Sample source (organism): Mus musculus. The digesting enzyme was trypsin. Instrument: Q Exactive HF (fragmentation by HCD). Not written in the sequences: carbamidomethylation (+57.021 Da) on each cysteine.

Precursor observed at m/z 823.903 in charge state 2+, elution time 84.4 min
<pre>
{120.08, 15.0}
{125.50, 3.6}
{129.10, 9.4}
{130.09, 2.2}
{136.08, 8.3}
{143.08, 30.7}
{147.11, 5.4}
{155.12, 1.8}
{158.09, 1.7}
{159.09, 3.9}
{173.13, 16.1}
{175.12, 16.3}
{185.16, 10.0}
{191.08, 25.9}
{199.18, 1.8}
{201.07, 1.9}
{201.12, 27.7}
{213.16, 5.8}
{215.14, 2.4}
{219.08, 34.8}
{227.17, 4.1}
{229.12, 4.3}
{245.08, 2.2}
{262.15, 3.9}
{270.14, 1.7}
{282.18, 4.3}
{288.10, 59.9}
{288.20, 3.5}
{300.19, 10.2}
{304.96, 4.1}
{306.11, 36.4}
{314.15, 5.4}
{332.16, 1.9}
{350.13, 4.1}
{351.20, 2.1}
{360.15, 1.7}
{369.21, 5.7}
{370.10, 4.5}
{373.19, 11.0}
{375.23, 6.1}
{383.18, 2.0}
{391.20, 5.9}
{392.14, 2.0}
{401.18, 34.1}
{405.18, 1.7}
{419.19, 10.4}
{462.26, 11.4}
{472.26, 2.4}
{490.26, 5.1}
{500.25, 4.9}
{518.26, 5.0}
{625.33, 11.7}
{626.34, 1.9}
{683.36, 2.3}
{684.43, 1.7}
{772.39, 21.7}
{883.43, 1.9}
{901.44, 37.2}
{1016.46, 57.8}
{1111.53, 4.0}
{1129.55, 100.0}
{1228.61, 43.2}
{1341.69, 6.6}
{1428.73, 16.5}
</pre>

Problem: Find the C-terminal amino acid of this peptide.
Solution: Residue: arginine (R).

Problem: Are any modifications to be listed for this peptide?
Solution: Negative.

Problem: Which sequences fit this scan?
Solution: {"SMSLVLDEFYSSLR": 0.99}

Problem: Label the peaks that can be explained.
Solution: imm. F at 120.08, imm. Y at 136.08, y1-NH3 at 158.09, int. SL-CO at 173.13, y1 at 175.12, int. LV-CO at 185.16, a2 at 191.08, b2-H2O at 201.07, int. SL at 201.12, int. LV at 213.16, b2 at 219.08, int. LD at 229.12, int. DE at 245.08, int. SLV-H2O at 282.18, b3-H2O at 288.10, y2 at 288.20, int. SLV at 300.19, b3 at 306.11, int. MSL-H2O at 314.15, int. MSL at 332.16, y3 at 375.23, a4 at 391.20, int. DEF at 392.14, b4-H2O at 401.18, b4 at 419.19, y4 at 462.26, a5 at 490.26, b5-H2O at 500.25, b5 at 518.26, y5 at 625.33, y6 at 772.39, y7-H2O at 883.43, y7 at 901.44, y8 at 1016.46, y9-H2O at 1111.53, y9 at 1129.55, y10 at 1228.61, y11 at 1341.69, y12 at 1428.73

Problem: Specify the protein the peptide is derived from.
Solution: GPN-loop GTPase 1 (Gpn1, Q8VCE2), residues 226 to 239.

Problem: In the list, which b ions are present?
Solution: b2, b3, b4 and b5.